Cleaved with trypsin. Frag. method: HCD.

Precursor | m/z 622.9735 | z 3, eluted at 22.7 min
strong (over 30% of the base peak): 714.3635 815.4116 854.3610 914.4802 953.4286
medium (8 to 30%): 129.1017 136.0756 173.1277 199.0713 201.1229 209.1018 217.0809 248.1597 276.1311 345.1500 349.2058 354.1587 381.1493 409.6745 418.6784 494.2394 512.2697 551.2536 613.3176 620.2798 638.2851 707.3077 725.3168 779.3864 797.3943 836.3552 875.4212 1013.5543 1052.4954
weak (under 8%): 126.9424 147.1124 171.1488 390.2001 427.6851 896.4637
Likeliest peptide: HAGDIGSSEVVTTTYTTK
Confidence: 99%
Modifications: none
Bonds covered: 14 of 17
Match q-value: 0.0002
Measured neutral mass: 1865.899 Da
Order not fixed by the main ion series: H1-A2, G3-D4, I5-G6
Interpreted peaks: 129.1017 y1-H2O; 136.0756 Y immonium; 147.1124 y1; 173.1277 VT-CO internal; 199.0713 SE-H2O internal; 201.1229 VT internal; 209.1018 b2; 217.0809 SE internal; 248.1597 y2; 276.1311 b6(2+); 349.2058 y3; 354.1587 b8-H2O(2+); 381.1493 b4; 418.6784 b9-H2O(2+); 427.6851 b9(2+); 512.2697 y4; 551.2536 b6; 613.3176 y5; 620.2798 b7-H2O; 638.2851 b7; 707.3077 b8-H2O; 714.3635 y6; 725.3168 b8; 797.3943 y7-H2O; 815.4116 y7; 836.3552 b9-H2O; 854.3610 b9; 896.4637 y8-H2O; 914.4802 y8; 953.4286 b10; 1013.5543 y9; 1052.4954 b11